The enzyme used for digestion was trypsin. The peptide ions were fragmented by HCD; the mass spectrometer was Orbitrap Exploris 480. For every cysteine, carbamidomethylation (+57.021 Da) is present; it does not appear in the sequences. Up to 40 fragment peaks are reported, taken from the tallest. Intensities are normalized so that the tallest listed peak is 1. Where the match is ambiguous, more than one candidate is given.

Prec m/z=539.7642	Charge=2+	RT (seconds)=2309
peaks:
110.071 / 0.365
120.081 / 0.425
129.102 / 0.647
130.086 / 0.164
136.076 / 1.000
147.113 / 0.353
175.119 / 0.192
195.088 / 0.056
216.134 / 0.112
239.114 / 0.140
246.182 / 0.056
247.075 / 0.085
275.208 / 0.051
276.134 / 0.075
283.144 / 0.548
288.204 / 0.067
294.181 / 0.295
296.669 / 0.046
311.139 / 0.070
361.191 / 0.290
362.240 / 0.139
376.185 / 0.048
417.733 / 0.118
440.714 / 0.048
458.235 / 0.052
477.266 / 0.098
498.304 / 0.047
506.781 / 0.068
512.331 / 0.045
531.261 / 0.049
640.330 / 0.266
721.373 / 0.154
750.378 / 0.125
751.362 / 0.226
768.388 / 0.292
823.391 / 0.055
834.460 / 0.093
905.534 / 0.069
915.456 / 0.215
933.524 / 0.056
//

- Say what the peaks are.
  120.081 imm. F; 129.102 y1-H2O; 130.086 y1-NH3; 136.076 imm. Y; 147.113 y1; 216.134 internal SK; 275.208 y2; 276.134 internal FQ; 283.144 a2; 311.139 b2; 362.240 y3; 376.185 y6-NH3^2+; 458.235 y7^2+; 477.266 y4; 640.330 y5; 750.378 y6-H2O; 751.362 y6-NH3; 768.388 y6; 915.456 y7

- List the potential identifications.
  YFQYDSKK (confident, 99%)